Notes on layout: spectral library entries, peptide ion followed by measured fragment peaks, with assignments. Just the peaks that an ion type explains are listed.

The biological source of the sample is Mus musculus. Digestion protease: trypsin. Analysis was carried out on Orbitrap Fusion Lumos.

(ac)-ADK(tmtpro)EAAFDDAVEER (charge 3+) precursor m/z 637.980
114.055  180 b(1)
120.081  381 imm(F)
158.092  72 y(1)-NH3
175.119  293 y(1)
201.087  58 a(2)
229.082  395 b(2)
235.107  38 internal FD-CO
263.102  55 internal FD
287.134  60 y(2)-NH3
302.098  94 internal DDA
304.161  300 y(2)
305.214  583 tag ion
378.129  121 internal FDD
416.177  47 y(3)-NH3
433.204  117 y(3)
449.166  85 internal AFDD
520.341  52 internal DK(tmtpro)-CO
532.272  130 y(4)
548.336  316 internal DK(tmtpro)
562.352  275 internal K(tmtpro)E
603.309  597 y(5)
633.388  115 a(3)
659.372  101 internal DK(tmtpro)E-H2O
661.383  1000 b(3)
677.378  345 internal DK(tmtpro)E
718.336  482 y(6)
762.431  73 a(4)
772.416  47 b(4)-H2O
790.426  434 b(4)
833.362  480 y(7)
861.463  157 b(5)
932.499  104 b(6)
980.430  593 y(8)
1051.467  604 y(9)
1122.503  205 y(10)
1251.546  53 y(11)
Probability correct: 99%

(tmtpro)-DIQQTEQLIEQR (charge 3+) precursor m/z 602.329
158.092  80 y(1)-NH3
175.119  287 y(1)
213.086  81 internal TE-H2O
231.097  55 internal TE
240.097  192 internal EQ-H2O
258.108  57 internal EQ
286.150  90 y(2)-NH3
303.177  301 y(2)
305.214  332 tag ion
341.145  58 internal QTE-H2O
359.155  56 internal QTE
420.240  1000 b(1)
432.219  178 y(3)
505.329  225 a(2)
533.323  789 b(2)
545.302  309 y(4)
633.387  72 a(3)
658.386  328 y(5)
661.382  538 b(3)
768.434  52 y(6)-H2O
769.418  172 y(6)-NH3
786.444  323 y(6)
789.440  90 b(4)
897.475  69 y(7)-H2O
915.486  238 y(7)
1016.532  270 y(8)
1144.590  61 y(9)
Probability correct: 99%

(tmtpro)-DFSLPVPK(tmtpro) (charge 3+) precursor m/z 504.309
120.081  121 imm(F)
169.133  160 internal PV-CO
197.128  47 internal PV
305.214  156 tag ion
420.241  145 b(1)
451.319  443 y(1)
539.314  223 a(2)
548.372  1000 y(2)
567.309  136 b(2)
626.346  67 a(3)
636.330  324 b(3)-H2O
654.341  502 b(3)
739.430  160 a(4)
744.493  18 y(4)
749.414  108 b(4)-H2O
767.424  464 b(4)
Probability correct: 99%

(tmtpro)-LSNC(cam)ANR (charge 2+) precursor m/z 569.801
112.087  155 imm(R-NH3)
158.092  247 y(1)-NH3
175.118  1000 y(1)
272.134  258 y(2)-NH3
305.214  454 tag ion
343.172  98 y(3)-NH3
390.302  100 a(1)
418.298  335 b(1)
503.203  98 y(4)-NH3
505.330  157 b(2)
617.244  154 y(5)-NH3
619.372  287 b(3)
634.272  105 y(5)
721.303  260 y(6)
779.403  139 b(4)
Probability correct: 99%

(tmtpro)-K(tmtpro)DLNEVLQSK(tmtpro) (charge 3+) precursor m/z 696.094
305.214  744 tag ion
426.775  153 b(2)^2
451.319  1000 y(1)
538.351  442 y(2)
649.384  70 y(3)-NH3
654.394  157 b(6)^2
666.409  126 y(3)
710.935  75 b(7)^2
779.494  201 y(4)
1079.668  116 b(4)
1208.711  660 b(5)
Probability correct: 99%